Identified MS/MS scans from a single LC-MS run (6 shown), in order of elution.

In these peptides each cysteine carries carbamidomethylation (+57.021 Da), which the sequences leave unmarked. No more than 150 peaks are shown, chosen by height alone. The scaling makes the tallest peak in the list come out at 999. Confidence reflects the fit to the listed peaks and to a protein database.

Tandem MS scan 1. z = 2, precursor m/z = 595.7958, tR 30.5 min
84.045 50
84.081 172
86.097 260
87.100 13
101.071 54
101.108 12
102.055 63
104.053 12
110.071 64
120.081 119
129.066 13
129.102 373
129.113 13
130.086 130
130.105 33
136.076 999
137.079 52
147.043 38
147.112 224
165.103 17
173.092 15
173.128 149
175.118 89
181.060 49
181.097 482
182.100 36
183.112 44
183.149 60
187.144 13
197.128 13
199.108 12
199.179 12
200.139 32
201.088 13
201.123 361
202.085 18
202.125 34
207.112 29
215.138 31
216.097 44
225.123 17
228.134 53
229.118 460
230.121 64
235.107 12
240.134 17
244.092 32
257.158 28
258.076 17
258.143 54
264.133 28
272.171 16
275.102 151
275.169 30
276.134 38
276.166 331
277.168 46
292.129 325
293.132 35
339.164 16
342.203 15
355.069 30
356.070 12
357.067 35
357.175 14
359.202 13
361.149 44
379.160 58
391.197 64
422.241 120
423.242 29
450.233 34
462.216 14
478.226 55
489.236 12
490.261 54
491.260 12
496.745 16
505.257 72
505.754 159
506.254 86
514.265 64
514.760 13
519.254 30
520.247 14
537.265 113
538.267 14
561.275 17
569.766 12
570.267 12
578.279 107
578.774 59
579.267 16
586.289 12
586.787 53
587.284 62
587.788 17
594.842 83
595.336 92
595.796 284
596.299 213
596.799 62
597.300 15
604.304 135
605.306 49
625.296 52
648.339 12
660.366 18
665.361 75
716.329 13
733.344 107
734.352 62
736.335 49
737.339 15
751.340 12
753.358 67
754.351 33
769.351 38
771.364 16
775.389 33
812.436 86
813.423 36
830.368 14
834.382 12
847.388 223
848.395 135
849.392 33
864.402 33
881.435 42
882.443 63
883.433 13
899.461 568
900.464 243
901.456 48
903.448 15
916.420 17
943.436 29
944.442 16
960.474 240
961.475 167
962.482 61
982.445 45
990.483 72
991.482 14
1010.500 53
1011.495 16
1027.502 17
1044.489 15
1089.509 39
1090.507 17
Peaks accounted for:
ion	m/z
immonium Y	136.08
y7	899.46
y1-H2O	129.10
b2	292.13
parent(2+)	595.80
y7+i	900.46
y1	147.11
parent(2+)+i	596.30
immonium K-NH3	84.08
y8-NH3(2+)	505.75
b2-NH3	275.10
y1-NH3	130.09
y3	422.24
immonium F	120.08
y4	537.27
y8-NH3(2+)+i	506.25
y6	812.44
y5	665.36
y8-H2O(2+)	505.26
int(FKD)	391.20
y8(2+)	514.27
y7-NH3	882.44
parent(2+)+2i	596.80
parent-NH3(2+)	587.28
b3	379.16
int(SFKD)	478.23
y2-NH3	258.14
immonium Q	101.07
y8-NH3	1010.50
parent-H2O(2+)	586.79
immonium Y+i	137.08
immonium Q-NH3	84.05
b3-H2O	361.15
int(QS)	216.10
b6	769.35
int(FQ)	276.13
b2+i	293.13
y7(2+)	450.23
y1-H2O+i	130.11
y4-H2O	519.25
y2	275.17
y3+i	423.24
int(SF-CO)	207.11
a2	264.13
y2-H2O	257.16
parent-NH3(2+)+i	587.79
b7	916.42
y8-NH3+i	1011.50
parent(2+)+3i	597.30
b8	1044.49
y4-NH3	520.25
int(FKDF)	538.27
int(SF)	235.11
y5-NH3	648.34
b6-H2O	751.34
int(QSFK)	491.26
immonium K	101.11
Sequences that fit:
  YQSFKDFQK [0.99]
Residues the ladder does not order: none

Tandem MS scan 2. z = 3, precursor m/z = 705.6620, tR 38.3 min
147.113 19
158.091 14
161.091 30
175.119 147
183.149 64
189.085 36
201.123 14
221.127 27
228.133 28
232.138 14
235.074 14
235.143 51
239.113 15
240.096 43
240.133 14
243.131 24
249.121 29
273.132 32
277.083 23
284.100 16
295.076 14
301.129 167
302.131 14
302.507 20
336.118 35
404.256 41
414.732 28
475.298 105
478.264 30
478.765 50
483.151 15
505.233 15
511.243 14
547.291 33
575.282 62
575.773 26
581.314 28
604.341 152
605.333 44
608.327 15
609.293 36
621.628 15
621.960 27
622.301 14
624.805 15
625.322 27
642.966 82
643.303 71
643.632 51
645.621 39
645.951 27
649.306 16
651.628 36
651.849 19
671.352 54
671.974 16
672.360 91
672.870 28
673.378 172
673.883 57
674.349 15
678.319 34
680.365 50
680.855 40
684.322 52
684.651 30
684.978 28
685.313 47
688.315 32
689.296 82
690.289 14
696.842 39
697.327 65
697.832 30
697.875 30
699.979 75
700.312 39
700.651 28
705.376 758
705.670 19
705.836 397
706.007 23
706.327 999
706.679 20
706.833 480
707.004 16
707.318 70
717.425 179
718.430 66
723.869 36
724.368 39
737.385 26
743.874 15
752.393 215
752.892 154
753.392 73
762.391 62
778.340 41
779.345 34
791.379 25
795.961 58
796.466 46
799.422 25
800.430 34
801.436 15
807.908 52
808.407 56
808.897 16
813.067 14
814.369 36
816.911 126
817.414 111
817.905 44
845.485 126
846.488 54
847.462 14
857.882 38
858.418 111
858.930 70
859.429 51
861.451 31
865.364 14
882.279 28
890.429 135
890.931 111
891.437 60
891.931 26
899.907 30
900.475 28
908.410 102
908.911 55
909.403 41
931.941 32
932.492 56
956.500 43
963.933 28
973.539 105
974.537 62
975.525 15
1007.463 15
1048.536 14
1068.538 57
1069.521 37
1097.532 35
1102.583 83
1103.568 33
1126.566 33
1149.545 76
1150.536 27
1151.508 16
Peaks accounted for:
ion	m/z
y14(2+)	752.39
y6	717.43
y14(2+)+i	752.89
y5	604.34
y1	175.12
y16(2+)	890.43
y15(2+)	816.91
y7	845.49
y16(2+)+i	890.93
y15(2+)+i	817.41
y8	973.54
y4	475.30
y9	1102.58
y17(3+)	642.97
parent-NH3(3+)	699.98
y14(2+)+2i	753.39
y17(3+)+i	643.30
y6+i	718.43
y8+i	974.54
y16(2+)+2i	891.44
y15-NH3(2+)	808.41
y7+i	846.49
y12-H2O(2+)	671.35
y15-H2O(2+)	807.91
parent-CH4SO(3+)	684.32
y17(3+)+2i	643.63
y12(2+)	680.37
y8-NH3(2+)	478.77
y8-NH3	956.50
y3	404.26
parent-NH3(3+)+i	700.31
y13(2+)+i	724.37
b2	189.09
y13(2+)	723.87
b3	336.12
y17-CH4SO(2+)	931.94
a2	161.09
y8-H2O(2+)	478.26
parent-CH4SO(3+)+i	684.65
parent-NH3(3+)+2i	700.65
y7-NH3(2+)	414.73
y17(2+)	963.93
b9-H2O	882.28
y16(2+)+3i	891.93
int(LE)	243.13
int(M[Oxidation]E)	277.08
y11(2+)	651.85
y18(3+)	671.97
y10(2+)	608.33
y14-NH3(2+)	743.87
y18(2+)	1007.46
b4	483.15
int(M[Oxidation]M[Oxidation])	295.08
int(SL)	201.12
y1-NH3	158.09
int(SM[Oxidation])	235.07
Sequences that fit:
  TSM[Oxidation]M[Oxidation]EGSGSLEQQLEATKR [0.99]
Residues the ladder does not order: T17-K18

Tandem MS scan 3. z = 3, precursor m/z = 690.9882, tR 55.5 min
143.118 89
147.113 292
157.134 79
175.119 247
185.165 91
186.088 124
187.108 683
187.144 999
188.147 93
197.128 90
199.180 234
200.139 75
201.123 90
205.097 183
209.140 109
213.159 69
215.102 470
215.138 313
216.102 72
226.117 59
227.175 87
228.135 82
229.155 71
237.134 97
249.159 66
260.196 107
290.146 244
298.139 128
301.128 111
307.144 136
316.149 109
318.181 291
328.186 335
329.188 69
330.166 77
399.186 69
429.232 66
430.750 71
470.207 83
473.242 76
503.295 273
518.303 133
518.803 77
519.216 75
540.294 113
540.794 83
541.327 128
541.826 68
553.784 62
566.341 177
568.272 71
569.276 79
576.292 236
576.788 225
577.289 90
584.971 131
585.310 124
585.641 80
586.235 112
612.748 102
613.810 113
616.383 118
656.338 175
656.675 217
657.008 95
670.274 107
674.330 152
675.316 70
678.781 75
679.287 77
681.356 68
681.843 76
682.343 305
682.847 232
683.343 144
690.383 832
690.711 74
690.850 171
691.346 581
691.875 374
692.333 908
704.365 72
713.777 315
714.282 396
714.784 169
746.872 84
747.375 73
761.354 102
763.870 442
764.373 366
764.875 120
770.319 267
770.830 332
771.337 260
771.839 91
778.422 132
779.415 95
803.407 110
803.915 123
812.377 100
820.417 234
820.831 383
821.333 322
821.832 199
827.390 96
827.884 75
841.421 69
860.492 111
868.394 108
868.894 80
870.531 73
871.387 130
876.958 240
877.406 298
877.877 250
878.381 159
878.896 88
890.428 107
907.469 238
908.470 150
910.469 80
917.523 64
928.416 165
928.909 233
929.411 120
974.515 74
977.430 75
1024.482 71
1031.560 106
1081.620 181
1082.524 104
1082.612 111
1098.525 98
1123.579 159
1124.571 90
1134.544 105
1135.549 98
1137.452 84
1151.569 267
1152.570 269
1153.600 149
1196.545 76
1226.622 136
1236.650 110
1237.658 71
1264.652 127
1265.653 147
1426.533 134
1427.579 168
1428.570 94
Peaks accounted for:
ion	m/z
y12(2+)+i	714.28
y14(2+)	820.83
y14(2+)+i	821.33
y12(2+)	713.78
b3	318.18
y13(2+)	770.32
y1	175.12
y2	290.15
y14(2+)+2i	821.83
b2	205.10
y12(2+)+2i	714.78
y12	1426.53
y15-H2O(2+)	868.39
y11(2+)	670.27
y6	761.35
y10(2+)	612.75
y9	1137.45
y15-H2O(2+)+i	868.89
y8	977.43
y4	519.22
Sequences that fit:
  FGILTISDSCSENKNDDR [0.99]
Residues the ladder does not order: F1-G2, S11-E12, N13-K14, N15-D16

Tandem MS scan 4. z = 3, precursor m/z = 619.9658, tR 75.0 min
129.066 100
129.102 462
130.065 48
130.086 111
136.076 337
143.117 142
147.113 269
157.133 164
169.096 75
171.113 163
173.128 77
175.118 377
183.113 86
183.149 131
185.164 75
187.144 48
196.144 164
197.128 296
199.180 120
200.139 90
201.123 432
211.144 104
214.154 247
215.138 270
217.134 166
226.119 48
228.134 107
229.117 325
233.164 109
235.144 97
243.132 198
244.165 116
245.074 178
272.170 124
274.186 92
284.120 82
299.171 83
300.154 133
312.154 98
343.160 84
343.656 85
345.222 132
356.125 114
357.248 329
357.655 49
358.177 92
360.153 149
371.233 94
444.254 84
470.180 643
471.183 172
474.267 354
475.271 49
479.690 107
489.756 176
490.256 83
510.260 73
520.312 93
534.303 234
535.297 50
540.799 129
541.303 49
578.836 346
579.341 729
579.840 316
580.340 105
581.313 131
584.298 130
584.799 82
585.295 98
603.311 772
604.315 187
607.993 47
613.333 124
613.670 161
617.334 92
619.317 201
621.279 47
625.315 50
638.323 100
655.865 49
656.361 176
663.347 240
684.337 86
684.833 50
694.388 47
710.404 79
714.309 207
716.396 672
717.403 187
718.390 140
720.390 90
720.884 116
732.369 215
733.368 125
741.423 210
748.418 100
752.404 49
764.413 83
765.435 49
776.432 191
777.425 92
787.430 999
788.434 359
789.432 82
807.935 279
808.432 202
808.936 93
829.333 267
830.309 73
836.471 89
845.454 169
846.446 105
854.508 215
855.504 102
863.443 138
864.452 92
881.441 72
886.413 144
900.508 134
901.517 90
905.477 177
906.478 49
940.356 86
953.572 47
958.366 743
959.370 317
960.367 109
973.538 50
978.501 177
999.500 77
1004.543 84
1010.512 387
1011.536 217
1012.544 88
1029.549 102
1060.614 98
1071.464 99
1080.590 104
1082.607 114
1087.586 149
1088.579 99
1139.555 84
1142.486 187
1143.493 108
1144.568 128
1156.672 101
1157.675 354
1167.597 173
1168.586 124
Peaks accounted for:
ion	m/z
y7	787.43
y5	603.31
b8	958.37
y6	716.40
b4	470.18
y1	175.12
y7+i	788.43
y4	474.27
b8+i	959.37
b7	829.33
y9-H2O	1011.54
b6	714.31
y5+i	604.32
b10	1142.49
y6+i	717.40
b4+i	471.18
int(PFD)	360.15
y8	900.51
int(EAV)	300.15
y3	345.22
y10	1144.57
b8+2i	960.37
b10+i	1143.49
b8(2+)	479.69
y9	1029.55
b9	1071.46
y2	274.19
y8+i	901.52
y9-H2O+i	1012.54
b8-H2O	940.36
b5(2+)	284.12
y7+2i	789.43
y4+i	475.27
b6(2+)	357.66
Sequences that fit:
  HSMNPFDEIAIEEAVR [0.99]
Residues the ladder does not order: H1-N4

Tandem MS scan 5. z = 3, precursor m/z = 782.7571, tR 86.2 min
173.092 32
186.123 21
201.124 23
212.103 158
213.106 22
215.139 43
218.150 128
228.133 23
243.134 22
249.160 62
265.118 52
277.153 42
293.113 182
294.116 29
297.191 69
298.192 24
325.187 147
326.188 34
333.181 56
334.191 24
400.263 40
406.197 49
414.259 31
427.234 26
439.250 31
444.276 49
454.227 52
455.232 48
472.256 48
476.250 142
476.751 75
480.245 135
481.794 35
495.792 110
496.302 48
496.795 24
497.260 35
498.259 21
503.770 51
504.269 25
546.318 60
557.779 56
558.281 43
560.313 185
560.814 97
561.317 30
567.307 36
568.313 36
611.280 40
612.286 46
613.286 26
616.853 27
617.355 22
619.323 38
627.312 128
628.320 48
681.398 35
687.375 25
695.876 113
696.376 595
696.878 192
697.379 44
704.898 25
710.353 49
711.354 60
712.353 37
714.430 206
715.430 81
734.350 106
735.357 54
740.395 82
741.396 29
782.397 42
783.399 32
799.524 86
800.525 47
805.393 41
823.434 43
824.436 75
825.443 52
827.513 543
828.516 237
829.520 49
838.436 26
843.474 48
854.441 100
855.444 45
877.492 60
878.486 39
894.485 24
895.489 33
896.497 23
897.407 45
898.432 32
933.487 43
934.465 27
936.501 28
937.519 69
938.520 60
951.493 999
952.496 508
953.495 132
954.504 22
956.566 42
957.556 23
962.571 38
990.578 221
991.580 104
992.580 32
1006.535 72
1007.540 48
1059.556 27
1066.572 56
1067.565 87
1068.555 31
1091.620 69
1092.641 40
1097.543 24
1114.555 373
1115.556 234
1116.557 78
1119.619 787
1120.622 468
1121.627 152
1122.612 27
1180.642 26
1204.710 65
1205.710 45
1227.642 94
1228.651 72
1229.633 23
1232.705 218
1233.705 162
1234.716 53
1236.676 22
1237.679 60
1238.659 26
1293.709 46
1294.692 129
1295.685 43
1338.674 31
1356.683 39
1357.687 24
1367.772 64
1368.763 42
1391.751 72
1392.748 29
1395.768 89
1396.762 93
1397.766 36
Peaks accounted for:
ion	m/z
y8	951.49
b9	1119.62
b7	827.51
y8+i	952.50
b9+i	1120.62
y9	1114.56
b7+i	828.52
y9+i	1115.56
b8	990.58
b10	1232.71
b6	714.43
b9(2+)	560.31
int(YE)	293.11
b10+i	1233.71
int(PN)	212.10
b9+2i	1121.63
int(PNL)	325.19
y8(2+)	476.25
y4	480.25
y8+2i	953.50
y5	627.31
y2	218.15
b8(2+)	495.79
int(PNLFFD)	734.35
b8+i	991.58
y7	854.44
b9(2+)+i	560.81
y10	1227.64
b11+i	1396.76
b11	1395.77
y6	740.40
b6+i	715.43
y9+2i	1116.56
y8(2+)+i	476.75
y10+i	1228.65
a9	1091.62
a10	1204.71
a11	1367.77
a2	249.16
y9(2+)	557.78
int(PNLFFD)+i	735.36
b10+2i	1234.72
int(YE-CO)	265.12
int(IYE)	406.20
b7+2i	829.52
y5+i	628.32
int(PNLF)	472.26
a10+i	1205.71
y7+i	855.44
y9(2+)+i	558.28
int(EI-CO)	215.14
y8-H2O	933.49
b2	277.15
y11	1356.68
int(PNLFF)	619.32
b11+2i	1397.77
int(PNL)+i	326.19
b8+2i	992.58
y11-H2O	1338.67
b7(2+)	414.26
b9(2+)+2i	561.32
y6+i	741.40
int(YE)+i	294.12
b10(2+)	616.85
y8-NH3	934.47
int(PAIYEI)	687.38
y11+i	1357.69
int(NL)	228.13
y2-NH3	201.12
int(EI)	243.13
b10(2+)+i	617.36
y8+3i	954.50
int(PN)+i	213.11
Sequences that fit:
  YIRLPAIYEIYPNLFFDAK [0.99]
Residues the ladder does not order: Y1-I2, R3-A6, F16-D17, A18-K19

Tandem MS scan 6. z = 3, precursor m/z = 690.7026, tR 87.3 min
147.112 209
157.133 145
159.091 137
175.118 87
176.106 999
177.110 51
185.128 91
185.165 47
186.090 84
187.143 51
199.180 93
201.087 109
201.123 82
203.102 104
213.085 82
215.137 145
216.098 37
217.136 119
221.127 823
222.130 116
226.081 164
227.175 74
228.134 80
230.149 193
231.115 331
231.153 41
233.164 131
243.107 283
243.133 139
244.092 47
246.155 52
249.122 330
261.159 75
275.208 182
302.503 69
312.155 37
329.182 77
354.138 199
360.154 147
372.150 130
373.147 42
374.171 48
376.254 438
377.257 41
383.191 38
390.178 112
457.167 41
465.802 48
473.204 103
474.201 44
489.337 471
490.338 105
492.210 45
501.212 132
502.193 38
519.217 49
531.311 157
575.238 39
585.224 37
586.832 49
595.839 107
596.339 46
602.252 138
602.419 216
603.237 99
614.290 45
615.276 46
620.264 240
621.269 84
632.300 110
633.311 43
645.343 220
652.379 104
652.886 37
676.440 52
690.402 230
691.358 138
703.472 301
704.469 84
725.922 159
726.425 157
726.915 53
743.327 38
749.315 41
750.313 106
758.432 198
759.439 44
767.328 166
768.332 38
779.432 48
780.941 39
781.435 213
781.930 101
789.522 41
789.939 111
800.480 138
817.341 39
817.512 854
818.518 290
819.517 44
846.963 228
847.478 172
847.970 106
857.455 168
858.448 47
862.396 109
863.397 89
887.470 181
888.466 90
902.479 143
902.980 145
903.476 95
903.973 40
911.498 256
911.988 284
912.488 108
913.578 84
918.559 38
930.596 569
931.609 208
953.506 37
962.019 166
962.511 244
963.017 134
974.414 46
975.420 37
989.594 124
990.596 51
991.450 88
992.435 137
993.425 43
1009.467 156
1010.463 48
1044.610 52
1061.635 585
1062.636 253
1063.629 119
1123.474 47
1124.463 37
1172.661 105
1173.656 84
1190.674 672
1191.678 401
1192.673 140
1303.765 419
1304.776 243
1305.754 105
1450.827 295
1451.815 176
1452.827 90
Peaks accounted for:
ion	m/z
y7	817.51
a2	221.13
y10	1190.67
y9	1061.64
y8	930.60
y4	489.34
y3	376.25
y11	1303.77
y10+i	1191.68
b2-H2O	231.12
b2	249.12
y6	703.47
y12	1450.83
y7+i	818.52
int(NQ)	243.11
y15(2+)	911.50
y9+i	1062.64
b16(2+)	962.51
y11+i	1304.78
b5	620.26
y14(2+)	846.96
y5	602.42
y13-NH3(2+)	781.44
y1	147.11
int(ENQ-H2O)	354.14
int(TK)	230.15
y2	275.21
b6	767.33
y16(2+)	962.02
int(EN-H2O)	226.08
y12(2+)	725.92
y12(2+)+i	726.43
b8	1009.47
b3-H2O	360.15
y15-H2O(2+)+i	902.98
int(TI)	215.14
y15-H2O(2+)	902.48
y10+2i	1192.67
int(LE)	243.13
y7-NH3	800.48
b5-H2O	602.25
b8-NH3	992.44
b16(2+)+i	963.02
int(FL-CO)	233.16
int(ENQ)	372.15
a2+i	222.13
int(NQF)	390.18
y13(2+)	789.94
b7-H2O	862.40
y10(2+)	595.84
b6-NH3	750.31
y10-H2O	1172.66
y4+i	490.34
y11(2+)	652.38
y13-NH3(2+)+i	781.93
b5-NH3	603.24
y15-H2O(2+)+2i	903.48
int(II-CO)	199.18
b7-H2O+i	863.40
b8-H2O	991.45
y6+i	704.47
y10-H2O+i	1173.66
b5+i	621.27
y8-NH3	913.58
int(LN)	228.13
int(LNT)	329.18
int(FL)	261.16
int(II)	227.18
y9-NH3	1044.61
int(TI-CO)	187.14
int(ENQF)	519.22
y10-H2O(2+)	586.83
int(LEM)	374.17
y8(2+)	465.80
b8+i	1010.46
b9-NH3	1123.47
int(EN)	244.09
y10(2+)+i	596.34
b4	492.21
y7+2i	819.52
b4-H2O	474.20
int(TK)+i	231.15
y3+i	377.26
b6-H2O	749.32
y15-H2O(2+)+3i	903.97
y13-H2O(2+)	780.94
b6+i	768.33
int(NT)	216.10
y11(2+)+i	652.89
b16-H2O(2+)	953.51
Sequences that fit:
  FTENQFLEMLNTIITKK [0.99]
Residues the ladder does not order: none

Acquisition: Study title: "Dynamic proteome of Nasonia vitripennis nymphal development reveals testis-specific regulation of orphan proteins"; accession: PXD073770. The sample analysed here came from Nasonia vitripennis. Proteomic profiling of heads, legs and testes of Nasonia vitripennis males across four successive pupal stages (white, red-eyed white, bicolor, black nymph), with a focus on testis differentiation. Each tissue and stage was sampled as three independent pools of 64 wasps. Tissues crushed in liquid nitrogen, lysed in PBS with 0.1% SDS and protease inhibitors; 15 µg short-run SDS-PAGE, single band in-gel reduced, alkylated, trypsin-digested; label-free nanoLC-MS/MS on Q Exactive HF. The proteins had been digested by trypsin. Data were collected on Q Exactive HF.